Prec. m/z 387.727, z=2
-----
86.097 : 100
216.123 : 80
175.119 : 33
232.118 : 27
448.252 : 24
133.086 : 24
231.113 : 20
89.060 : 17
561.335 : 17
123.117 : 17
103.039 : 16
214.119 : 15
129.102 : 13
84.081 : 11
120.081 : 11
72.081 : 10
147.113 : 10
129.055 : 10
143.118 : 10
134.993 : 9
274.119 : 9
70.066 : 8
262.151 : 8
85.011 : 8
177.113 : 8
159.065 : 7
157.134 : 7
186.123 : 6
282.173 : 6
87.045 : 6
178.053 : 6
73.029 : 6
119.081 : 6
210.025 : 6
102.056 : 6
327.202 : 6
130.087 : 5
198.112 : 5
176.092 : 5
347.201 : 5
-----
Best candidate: [Carbamyl]-GILTTAR (strong, 85%); or none of these (very weak, 15%)
Chemical formula: C32H59N11O11
Neutral mass: 773.439 Da
Annotation: 86.097 -> imm L/I; 175.119 -> y1; 186.123 -> a2; 214.119 -> b2; 327.202 -> b3; 347.201 -> y3; 448.252 -> y4; 561.335 -> y5

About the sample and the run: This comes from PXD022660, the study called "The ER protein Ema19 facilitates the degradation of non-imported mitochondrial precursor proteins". Organisms in this study: Chlamydomonas reinhardtii and Saccharomyces cerevisiae. Sample details: material: cell lysate; medium: full medium with 2% glucose; extract: GFP-Trap co-immunoprecipitation, on-bead tryptic digest. Digested with trypsin. The instrument was Q Exactive HF. Processing: isotope clusters collapsed and converted to charge 1; other peaks left as measured.